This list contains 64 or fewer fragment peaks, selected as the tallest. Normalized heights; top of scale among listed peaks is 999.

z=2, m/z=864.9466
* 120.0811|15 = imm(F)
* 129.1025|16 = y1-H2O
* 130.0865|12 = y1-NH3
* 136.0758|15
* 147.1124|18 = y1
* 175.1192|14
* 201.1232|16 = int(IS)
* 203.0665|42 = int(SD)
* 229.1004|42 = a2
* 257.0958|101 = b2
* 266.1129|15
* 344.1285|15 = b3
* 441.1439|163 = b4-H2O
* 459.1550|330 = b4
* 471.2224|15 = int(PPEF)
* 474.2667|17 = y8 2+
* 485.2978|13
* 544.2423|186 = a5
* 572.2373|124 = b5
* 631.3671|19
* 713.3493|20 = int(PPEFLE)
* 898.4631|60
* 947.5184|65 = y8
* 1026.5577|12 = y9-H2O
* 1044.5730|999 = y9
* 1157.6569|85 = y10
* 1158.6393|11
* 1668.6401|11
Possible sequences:
* C[+39.9949]ISDILPPEFLEGKK: 0.75
* none of these: 0.25
Precursor neutral mass: 1727.879 Da

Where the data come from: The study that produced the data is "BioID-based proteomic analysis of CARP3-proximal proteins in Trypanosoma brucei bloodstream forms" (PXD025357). The sample is from Trypanosoma brucei. Recorded for this sample: material: cells; time: bloodstream form. The sample was digested using trypsin. Mass spectrometer used: Q Exactive. These are deconvoluted peaks, so an ion of higher charge, the precursor included, can appear at its 1+ m/z.